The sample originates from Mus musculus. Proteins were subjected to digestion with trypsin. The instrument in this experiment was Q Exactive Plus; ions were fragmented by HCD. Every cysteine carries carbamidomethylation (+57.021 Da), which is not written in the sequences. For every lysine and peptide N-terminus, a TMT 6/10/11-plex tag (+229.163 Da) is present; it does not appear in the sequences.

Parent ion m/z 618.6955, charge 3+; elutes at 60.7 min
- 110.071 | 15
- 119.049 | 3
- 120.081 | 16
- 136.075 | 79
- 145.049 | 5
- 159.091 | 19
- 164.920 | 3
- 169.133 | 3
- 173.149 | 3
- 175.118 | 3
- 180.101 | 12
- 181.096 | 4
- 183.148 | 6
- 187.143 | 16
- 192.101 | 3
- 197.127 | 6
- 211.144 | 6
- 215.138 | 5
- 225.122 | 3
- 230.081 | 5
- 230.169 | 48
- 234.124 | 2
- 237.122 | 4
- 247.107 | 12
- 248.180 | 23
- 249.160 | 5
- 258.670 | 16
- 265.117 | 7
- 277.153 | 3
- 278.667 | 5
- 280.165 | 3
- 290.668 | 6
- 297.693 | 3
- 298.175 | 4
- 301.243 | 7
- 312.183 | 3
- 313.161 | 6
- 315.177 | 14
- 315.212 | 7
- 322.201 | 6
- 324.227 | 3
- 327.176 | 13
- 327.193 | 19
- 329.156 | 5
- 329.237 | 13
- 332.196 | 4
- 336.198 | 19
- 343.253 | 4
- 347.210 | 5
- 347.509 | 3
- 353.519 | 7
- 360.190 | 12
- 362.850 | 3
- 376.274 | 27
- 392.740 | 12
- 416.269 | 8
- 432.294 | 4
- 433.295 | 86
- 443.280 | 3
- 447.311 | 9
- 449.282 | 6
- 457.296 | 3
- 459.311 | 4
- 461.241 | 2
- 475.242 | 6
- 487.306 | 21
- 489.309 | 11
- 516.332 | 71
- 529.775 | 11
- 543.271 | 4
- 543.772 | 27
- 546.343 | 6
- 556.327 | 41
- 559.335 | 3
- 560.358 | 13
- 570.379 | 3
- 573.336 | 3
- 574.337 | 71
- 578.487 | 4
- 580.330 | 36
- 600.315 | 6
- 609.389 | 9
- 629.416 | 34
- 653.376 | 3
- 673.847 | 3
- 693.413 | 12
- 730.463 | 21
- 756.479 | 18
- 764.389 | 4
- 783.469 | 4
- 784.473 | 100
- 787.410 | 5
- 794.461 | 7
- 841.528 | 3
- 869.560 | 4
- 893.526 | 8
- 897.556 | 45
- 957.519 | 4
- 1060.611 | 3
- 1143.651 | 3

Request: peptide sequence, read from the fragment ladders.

The precursor is at m/z 618.6955, its charge is 3+, and its neutral mass is 1853.065 Da.

y series, C-terminal end first, starting from the mass of water plus a proton (19.018):
y1 376.274: +357.256 = K(+229.16)
y2 433.295: +57.021 = G
y3 580.330: +147.035 = M(+15.99)
y4 693.413: +113.083 = L/I
y5 794.461: +101.048 = T
y6 957.519: +163.058 = Y
What is left from the last y ion to MH+: 896.55 = a gap, left open

We read the b series from the N-terminus, starting from a proton (1.007):
b1 329.237: +328.230 = V with the terminal +229.16
b2 416.269: +87.032 = S
b3 487.306: +71.037 = A
b4 574.337: +87.031 = S
b6 784.473: +210.136 = maybe L/I + P; order not shown
b7 897.556: +113.083 = L/I
b8 1060.611: +163.055 = Y

So far the sequence reads VSAS<210.136>LYTLM(+15.99)GK, with masses in place of the unread parts. Each L may be isoleucine.

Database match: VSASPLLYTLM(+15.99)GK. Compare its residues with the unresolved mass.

The gap of 210.136 is PL, calculated 210.137.
The whole peptide comes to 1853.074 Da, against 1853.065 measured.

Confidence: 99%
Peak annotations: 136.075: imm. Y | 183.148: internal PL-CO | 187.143: internal TL-CO | 197.127: internal TL-H2O | 211.144: internal PL | 215.138: internal TL | 230.169: cleaved tag | 237.122: internal YT-CO | 247.107: internal YT-H2O | 249.160: internal LY-CO | 258.670: y3-CH4SO++ | 265.117: internal YT | 277.153: internal LY | 280.165: internal SPL-H2O | 290.668: y3++ | 298.175: internal SPL | 301.243: a1 | 315.212: y4-CH4SO++ | 324.227: internal PLL | 329.237: b1 | 347.210: y4++ | 376.274: y1 | 416.269: b2 | 433.295: y2 | 459.311: a3 | 487.306: b3 | 516.332: y3-CH4SO | 546.343: a4 | 556.327: b4-H2O | 574.337: b4 | 580.330: y3 | 629.416: y4-CH4SO | 653.376: b5-H2O | 693.413: y4 | 730.463: y5-CH4SO | 756.479: a6 | 784.473: b6 | 794.461: y5 | 869.560: a7 | 893.526: y6-CH4SO | 897.556: b7 | 957.519: y6 | 1060.611: b8 | 1143.651: b9-H2O